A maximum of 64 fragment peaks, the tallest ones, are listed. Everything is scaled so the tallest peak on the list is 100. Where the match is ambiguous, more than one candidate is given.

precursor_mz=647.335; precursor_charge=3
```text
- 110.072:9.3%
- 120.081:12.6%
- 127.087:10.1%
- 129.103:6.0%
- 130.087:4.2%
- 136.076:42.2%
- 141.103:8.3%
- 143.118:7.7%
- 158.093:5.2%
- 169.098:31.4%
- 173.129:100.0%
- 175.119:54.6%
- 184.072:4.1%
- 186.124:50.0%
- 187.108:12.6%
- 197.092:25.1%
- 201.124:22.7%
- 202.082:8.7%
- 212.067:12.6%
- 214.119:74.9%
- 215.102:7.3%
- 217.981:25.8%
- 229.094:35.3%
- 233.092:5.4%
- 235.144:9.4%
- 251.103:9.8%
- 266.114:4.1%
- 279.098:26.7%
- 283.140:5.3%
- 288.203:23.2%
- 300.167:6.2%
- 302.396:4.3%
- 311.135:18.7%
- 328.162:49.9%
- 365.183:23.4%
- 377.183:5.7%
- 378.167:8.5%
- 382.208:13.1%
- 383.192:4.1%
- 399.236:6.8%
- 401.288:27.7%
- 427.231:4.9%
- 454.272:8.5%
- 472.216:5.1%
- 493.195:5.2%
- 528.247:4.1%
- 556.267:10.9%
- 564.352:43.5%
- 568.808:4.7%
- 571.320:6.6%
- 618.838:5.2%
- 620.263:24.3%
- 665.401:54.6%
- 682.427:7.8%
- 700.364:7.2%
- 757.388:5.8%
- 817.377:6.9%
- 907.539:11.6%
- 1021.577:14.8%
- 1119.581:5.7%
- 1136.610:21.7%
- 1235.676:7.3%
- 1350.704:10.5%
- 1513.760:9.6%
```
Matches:
1. VNNVYDVDNK(gg)TYLIR (high, 99%)
Modifications: a diglycine remnant of ubiquitin on K10
Theoretical neutral mass: 1938.9799 Da
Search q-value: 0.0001
Protein's organism: Homo sapiens
Measured neutral mass: 1938.983 Da
Peaks accounted for: 175.119 -> y1; 288.203 -> y2; 401.288 -> y3; 564.352 -> y4; 665.401 -> y5; 907.539 -> y6; 454.272 -> y6(2+); 1021.577 -> y7; 1136.610 -> y8; 568.808 -> y8(2+); 1235.676 -> y9; 1350.704 -> y10; 1513.760 -> y11; 757.388 -> y11(2+); 214.119 -> b2; 328.162 -> b3; 427.231 -> b4; 158.093 -> y1-17; 1119.581 -> y8-17; 197.092 -> b2-17; 311.135 -> b3-17; 186.124 -> a2; 300.167 -> a3; 399.236 -> a4; 187.108 -> internal DV-28; 215.102 -> internal DV; 229.094 -> internal NN; 251.103 -> internal YD-28; 279.098 -> internal YD; 377.183 -> internal NVY; 378.167 -> internal VYD; 472.216 -> internal DNK(gg); 493.195 -> internal YDVD; 136.076 -> imm Y

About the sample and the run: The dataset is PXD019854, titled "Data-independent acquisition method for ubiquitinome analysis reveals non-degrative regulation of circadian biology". The origin of the sample is Homo sapiens. The sample: strain: U2OS; material: cells; treatment: MG132 (proteasome inhibitor); dose: 10 µM; time: 4 h; medium: DMEM with 10% fetal bovine serum; extract: diGly (K-ε-GG) antibody enrichment; fraction: pool P2. Proteolysis was carried out with trypsin. Acquisition: HCD on Q Exactive.